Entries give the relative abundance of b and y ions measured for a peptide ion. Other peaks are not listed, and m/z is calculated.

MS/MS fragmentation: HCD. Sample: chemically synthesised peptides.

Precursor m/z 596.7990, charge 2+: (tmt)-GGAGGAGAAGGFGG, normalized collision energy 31
133.061	6	y2
280.129	29	y3
337.151	4	y4
344.213	1	b2
394.172	9	y5
415.250	5	b3
465.209	8	y6
472.272	4	b4
529.293	10	b5
600.330	22	b6
657.352	59	b7
728.389	72	b8
799.426	51	b9
856.447	30	b10
913.469	100	b11

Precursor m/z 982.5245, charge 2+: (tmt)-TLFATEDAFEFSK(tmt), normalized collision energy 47
331.218	100	b1
376.276	17	y1
444.302	46	b2
463.308	12	y2
591.370	25	b3
610.376	6	y3
662.407	10	b4
739.419	2	y4
763.455	4	b5
886.487	1	y5
892.498	2	b6
957.524	1	y6
1007.525	9	b7
1078.562	2	b8

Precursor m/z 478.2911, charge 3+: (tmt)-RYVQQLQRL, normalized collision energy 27
132.102	16	y1
193.639	16	b1^2
265.176	6	y4^2
275.171	11	b2^2
288.203	17	y2
324.705	16	b3^2
388.734	44	b4^2
393.235	7	y6^2
416.262	61	y3
452.764	76	b5^2
509.306	100	b6^2
529.346	73	y4
573.335	84	b7^2
648.403	6	b3
657.404	54	y5
785.463	17	y6
884.531	10	y7

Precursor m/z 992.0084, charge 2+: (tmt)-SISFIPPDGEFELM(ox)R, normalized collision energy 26
175.119	4	y1
317.202	6	b1
430.286	10	b2
435.238	3	y3
517.318	8	b3
603.777	3	y10^2
664.387	29	b4
711.349	3	y5
777.471	100	b5
874.524	2	b6
897.413	24	y7
1012.440	2	y8
1086.603	19	b8
1109.493	3	y9
1206.546	62	y10
1272.667	2	b10
1319.630	5	y11
1466.698	2	y12
1548.778	2	b12
1553.730	4	y13
1666.815	2	y14

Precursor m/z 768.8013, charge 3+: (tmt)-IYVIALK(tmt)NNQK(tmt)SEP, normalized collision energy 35
116.071	5	y1
343.254	100	b1
506.318	68	b2
605.386	73	b3
630.428	36	b7^2
687.450	48	b8^2
689.403	20	y4
701.906	20	y8^2
718.470	59	b4
744.471	18	b9^2
758.448	32	y9^2
789.507	39	b5
793.967	39	y10^2
808.500	20	b10^2
817.462	14	y5
850.509	45	y11^2
900.043	27	y12^2
902.591	18	b6
931.505	18	y6
981.575	84	y13^2
1045.548	25	y7
1402.805	7	y8
1586.927	7	y10

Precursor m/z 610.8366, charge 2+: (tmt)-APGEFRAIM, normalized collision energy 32
150.058	5	y1
263.142	4	y2
301.207	55	b1
398.260	3	b2
444.250	22	b6^2
455.282	4	b3
460.737	3	y8^2
479.769	13	b7^2
536.311	23	b8^2
584.324	48	b4
637.349	41	y5
731.393	6	b5
823.413	3	y7
920.466	100	y8

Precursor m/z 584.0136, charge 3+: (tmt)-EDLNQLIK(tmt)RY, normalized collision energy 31
182.081	1	y1
338.182	2	y2
359.213	8	b1
404.766	3	y4^2
461.308	4	y5^2
474.240	57	b2
525.337	5	y6^2
582.359	7	y7^2
587.324	23	b3
638.901	100	y8^2
695.440	3	y3
696.414	22	y9^2
701.367	22	b4
706.929	17	b8^2
808.524	4	y4
829.425	25	b5
921.608	2	y5
942.509	8	b6
1055.593	2	b7

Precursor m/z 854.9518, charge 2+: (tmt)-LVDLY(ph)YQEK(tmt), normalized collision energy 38
343.254	81	b1
376.276	56	y1
442.323	41	b2
505.318	28	y2
557.350	100	b3
633.377	19	y3
670.434	27	b4
796.440	25	y4
913.463	17	b5
1039.470	10	y5
1076.527	6	b6
1152.554	19	y6
1204.585	7	b7
1267.581	12	y7
1333.628	5	b8
1366.649	10	y8